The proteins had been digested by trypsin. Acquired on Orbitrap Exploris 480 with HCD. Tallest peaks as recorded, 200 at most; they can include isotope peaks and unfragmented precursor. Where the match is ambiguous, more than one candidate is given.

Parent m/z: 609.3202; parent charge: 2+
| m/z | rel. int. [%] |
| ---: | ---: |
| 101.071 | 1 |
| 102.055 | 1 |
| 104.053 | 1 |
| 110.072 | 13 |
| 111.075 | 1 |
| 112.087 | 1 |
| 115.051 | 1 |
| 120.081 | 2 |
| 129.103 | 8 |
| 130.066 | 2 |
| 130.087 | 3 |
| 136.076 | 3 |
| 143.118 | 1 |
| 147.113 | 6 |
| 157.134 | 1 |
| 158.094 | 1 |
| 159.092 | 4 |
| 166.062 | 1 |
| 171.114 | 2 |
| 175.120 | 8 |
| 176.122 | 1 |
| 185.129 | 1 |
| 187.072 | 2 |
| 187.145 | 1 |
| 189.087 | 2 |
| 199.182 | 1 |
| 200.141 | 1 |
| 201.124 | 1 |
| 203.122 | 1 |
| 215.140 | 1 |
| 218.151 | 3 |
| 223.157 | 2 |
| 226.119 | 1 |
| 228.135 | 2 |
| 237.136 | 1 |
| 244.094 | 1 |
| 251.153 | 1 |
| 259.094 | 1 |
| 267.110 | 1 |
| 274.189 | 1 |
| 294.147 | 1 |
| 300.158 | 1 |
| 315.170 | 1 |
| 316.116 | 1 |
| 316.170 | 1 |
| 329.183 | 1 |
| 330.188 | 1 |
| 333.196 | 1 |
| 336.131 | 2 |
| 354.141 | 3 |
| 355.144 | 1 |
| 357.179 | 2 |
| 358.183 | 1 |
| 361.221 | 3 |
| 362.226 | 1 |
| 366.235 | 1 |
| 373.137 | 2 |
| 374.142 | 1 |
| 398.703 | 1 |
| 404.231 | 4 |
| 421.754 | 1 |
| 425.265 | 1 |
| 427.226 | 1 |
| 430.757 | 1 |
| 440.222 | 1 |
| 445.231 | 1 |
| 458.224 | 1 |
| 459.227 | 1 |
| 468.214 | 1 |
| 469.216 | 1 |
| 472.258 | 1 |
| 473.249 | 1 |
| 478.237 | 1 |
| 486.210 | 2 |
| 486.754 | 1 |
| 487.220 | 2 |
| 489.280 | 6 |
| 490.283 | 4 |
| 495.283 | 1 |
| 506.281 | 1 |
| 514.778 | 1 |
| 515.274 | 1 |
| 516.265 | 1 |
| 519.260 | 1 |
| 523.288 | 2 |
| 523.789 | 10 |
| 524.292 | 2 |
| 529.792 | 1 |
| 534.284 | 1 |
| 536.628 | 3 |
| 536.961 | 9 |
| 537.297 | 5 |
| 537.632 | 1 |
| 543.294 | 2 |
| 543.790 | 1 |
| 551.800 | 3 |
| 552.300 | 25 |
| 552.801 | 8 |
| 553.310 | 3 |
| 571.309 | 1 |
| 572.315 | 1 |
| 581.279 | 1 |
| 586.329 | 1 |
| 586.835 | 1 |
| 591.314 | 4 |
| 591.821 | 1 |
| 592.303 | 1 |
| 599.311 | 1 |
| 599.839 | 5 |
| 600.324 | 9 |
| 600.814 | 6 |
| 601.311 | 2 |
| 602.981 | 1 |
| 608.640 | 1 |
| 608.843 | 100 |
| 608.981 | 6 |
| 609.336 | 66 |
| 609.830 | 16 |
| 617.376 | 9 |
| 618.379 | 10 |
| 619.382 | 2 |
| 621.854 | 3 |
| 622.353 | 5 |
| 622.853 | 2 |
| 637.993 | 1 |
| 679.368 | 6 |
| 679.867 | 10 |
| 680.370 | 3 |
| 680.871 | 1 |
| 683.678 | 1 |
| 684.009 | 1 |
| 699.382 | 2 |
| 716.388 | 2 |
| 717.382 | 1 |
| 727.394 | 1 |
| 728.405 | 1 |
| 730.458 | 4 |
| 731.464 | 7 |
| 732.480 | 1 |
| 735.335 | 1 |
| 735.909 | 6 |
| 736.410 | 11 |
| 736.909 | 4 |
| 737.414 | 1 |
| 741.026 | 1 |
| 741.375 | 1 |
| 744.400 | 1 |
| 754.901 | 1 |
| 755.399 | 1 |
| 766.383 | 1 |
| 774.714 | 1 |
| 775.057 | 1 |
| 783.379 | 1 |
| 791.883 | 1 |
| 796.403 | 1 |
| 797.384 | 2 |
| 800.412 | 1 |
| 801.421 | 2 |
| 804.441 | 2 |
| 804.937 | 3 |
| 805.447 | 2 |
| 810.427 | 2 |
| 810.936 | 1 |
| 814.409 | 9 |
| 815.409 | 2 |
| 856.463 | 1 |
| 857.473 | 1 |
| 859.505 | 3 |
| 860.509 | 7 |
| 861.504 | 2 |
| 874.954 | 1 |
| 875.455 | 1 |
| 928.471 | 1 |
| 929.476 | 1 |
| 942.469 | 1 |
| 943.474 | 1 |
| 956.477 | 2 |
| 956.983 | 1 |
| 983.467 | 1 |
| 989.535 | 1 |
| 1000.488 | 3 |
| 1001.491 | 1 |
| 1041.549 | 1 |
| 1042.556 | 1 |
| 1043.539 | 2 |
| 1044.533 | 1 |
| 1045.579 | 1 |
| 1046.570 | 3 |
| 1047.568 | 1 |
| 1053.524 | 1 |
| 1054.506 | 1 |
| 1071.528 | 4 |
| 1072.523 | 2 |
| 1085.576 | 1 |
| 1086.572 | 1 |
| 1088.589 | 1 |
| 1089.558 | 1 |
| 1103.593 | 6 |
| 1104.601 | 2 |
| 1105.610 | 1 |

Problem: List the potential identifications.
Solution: QSVRIDDWAK
Probability: 99%
Close rivals: none close

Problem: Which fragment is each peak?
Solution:
| m/z | ion |
|---|---|
| 101.071 | a1 |
| 112.087 | imm(R-NH3) |
| 129.103 | y1-H2O |
| 130.087 | y1-NH3 |
| 147.113 | y1 |
| 159.092 | imm(W) |
| 200.141 | y2-H2O |
| 201.124 | y2-NH3 |
| 218.151 | y2 |
| 315.170 | b3 |
| 398.703 | b7-H2O^2 |
| 404.231 | y3 |
| 519.260 | y4 |
| 699.382 | b6 |
| 796.403 | b7-H2O |
| 797.384 | b7-NH3 |
| 814.409 | b7 |
| 815.409 | b7 M+1 |
| 983.467 | b8-NH3 |
| 1000.488 | b8 |
| 1001.491 | b8 M+1 |
| 1053.524 | b9-H2O |
| 1054.506 | b9-NH3 |
| 1071.528 | b9 |
| 1072.523 | b9 M+1 |

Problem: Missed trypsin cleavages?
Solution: Yes: after R4 (1 in all).

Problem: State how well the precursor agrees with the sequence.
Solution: The theoretical value, m/z 609.3173, yields a relative error of +4.8 ppm.

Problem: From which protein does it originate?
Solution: Acetate kinase (ackA, Q726S6, Nitratidesulfovibrio vulgaris), residues 105 to 114.

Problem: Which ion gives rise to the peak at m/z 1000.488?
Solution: The ion at m/z 1000.488 is b8, corresponding to the first 8 residues (QSVRIDDW), charge 1+.